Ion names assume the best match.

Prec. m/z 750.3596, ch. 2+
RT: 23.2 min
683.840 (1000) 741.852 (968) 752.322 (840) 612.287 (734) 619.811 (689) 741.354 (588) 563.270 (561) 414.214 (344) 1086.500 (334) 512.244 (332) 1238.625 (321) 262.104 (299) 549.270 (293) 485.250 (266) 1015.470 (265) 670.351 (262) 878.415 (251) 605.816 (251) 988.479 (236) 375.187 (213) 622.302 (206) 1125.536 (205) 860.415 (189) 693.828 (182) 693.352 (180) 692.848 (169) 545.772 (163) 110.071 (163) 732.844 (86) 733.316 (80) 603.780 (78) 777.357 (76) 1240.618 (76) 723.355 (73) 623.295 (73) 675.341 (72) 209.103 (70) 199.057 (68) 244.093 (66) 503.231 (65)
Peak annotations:
ion	m/z
y2 +QD	262.104
y3 +L	375.187
y4 +H	512.244
y6 +HQ	777.357
y7 +T	878.415
y8 +H	1015.470
y9 +A	1086.500
y10(2+) +H	612.287
y11(2+) +Y	693.828
b3 +LYH	414.214
b4 +A	485.250
b5 +H	622.302
b6 +T	723.355
b7 +H	860.415
b8 +Q	988.479
b9 +H	1125.536
b9(2+)	563.270
b10 +L	1238.625
b10(2+)	619.811
b11(2+) +Q	683.840
y2-H2O	244.093
y10-NH3(2+)	603.780
prec-H2O(2+)	741.354
prec-NH3(2+)	741.852
int. HA	209.103
immonium H	110.071
Proposed peptide: LYHAHTHQHLQD
Estimated probability: 99%
Other candidates: nothing close
Monoisotopic mass: 1498.7066 Da
Explained intensity: 76%
Cleavages seen: 11 of 11
From protein: C-Jun-amino-terminal kinase-interacting protein 3 (MAPK8IP3, Q9UPT6)
Protein's organism: Homo sapiens

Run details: Species sampled: Homo sapiens. Fragmentation was done with HCD.